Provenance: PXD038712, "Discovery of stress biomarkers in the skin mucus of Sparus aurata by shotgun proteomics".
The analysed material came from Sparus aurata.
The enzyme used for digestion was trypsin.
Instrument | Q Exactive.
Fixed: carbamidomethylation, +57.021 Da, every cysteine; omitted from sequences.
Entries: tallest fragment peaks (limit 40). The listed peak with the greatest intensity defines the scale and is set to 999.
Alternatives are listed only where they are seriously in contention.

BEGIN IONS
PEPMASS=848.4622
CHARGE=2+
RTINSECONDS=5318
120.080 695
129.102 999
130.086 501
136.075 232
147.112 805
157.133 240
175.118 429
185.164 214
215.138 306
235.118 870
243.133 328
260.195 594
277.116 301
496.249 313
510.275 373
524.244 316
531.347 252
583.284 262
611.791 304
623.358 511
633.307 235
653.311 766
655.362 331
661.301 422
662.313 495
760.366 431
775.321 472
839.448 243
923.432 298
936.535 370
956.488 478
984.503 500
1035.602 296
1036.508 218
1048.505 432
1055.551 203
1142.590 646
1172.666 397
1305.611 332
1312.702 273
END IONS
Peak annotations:
- y1 +K, 147.112
- y2 +L, 260.195
- y5 +GTL, 531.347
- y8 +YLE, 936.535
- y9 +V, 1035.602
- y10 +H, 1172.666
- y11²⁺ +H, 655.362
- b5, 524.244
- b6 +H, 661.301
- b7 +V, 760.366
- b8 +Y, 923.432
- b9 +L, 1036.508
- b10²⁺ +E, 583.284
- b11²⁺ +G, 611.791
- b12²⁺ +T, 662.313
- y1-H2O, 129.102
- y1-NH3, 130.086
- b12-H2O, 1305.611
- b12-H2O²⁺, 653.311
- a2, 157.133
- a5, 496.249
- a6, 633.307
- precursor-H2O²⁺, 839.448
- int TL, 215.138
- int LE, 243.133
- imm. Y, 136.075
Peptide call: ALSDHHVYLEGTLLK
Match confidence: 99%
Not ruled out: none found
Mods: none
Chemical formula: C77H122N20O23
Intensity explained: 62%
Bond coverage: 11 of 14
Observed mass: 1694.910 Da